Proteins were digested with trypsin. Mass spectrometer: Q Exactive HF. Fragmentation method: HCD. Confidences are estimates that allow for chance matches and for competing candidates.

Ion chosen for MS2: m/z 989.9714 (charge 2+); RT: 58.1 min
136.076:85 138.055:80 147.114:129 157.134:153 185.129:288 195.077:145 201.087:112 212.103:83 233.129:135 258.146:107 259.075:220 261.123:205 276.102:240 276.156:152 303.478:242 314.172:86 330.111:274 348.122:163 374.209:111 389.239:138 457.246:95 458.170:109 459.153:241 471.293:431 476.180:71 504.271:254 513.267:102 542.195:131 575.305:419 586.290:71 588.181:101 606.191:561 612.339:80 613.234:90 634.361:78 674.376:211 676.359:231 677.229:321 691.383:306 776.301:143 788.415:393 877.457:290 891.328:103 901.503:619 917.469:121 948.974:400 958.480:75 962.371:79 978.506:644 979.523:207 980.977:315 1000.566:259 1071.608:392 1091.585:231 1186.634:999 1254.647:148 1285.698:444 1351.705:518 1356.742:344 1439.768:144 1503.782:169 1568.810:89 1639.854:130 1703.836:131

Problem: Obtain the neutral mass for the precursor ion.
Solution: The m/z less the proton mass (1.00728), all multiplied by 2, is 1977.928 Da.

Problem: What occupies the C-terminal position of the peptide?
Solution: That is lysine (K).

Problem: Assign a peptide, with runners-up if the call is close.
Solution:
#1 QM[Oxidation]AEM[Oxidation]AVDAVLNVADIEK (confidence 90%)

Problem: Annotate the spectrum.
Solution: [(147.114, "y1"), (201.087, "internal AE"), (212.103, "b2-CH4SO"), (258.146, "y2-H2O"), (259.075, "b2-NH3"), (276.102, "b2"), (276.156, "y2"), (330.111, "b3-NH3"), (348.122, "internal M[Oxidation]AE"), (389.239, "y3"), (458.170, "b4-H2O"), (459.153, "b4-NH3"), (476.180, "b4"), (504.271, "y4"), (575.305, "y5"), (606.191, "b5-NH3"), (674.376, "y6"), (677.229, "b6-NH3"), (776.301, "b7-NH3"), (788.415, "y7"), (891.328, "b8-NH3"), (901.503, "y8"), (962.371, "b9-NH3"), (980.977, "precursor-H2O++"), (1000.566, "y9"), (1071.608, "y10"), (1186.634, "y11"), (1285.698, "y12"), (1356.742, "y13"), (1503.782, "y14"), (1639.854, "y16-CH4SO"), (1703.836, "y16")]

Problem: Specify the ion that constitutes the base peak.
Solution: The m/z 1186.634 peak is y11, meaning the last 11 residues (DAVLNVADIEK), charge 1+.

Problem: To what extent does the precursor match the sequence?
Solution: m/z calculated: 989.9766. Resulting error: -5.3 ppm.

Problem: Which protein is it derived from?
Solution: T-complex protein 1 subunit epsilon (CCT5, Q7KKI0), residues 185 to 202; it is shared, with other genes numbering 1.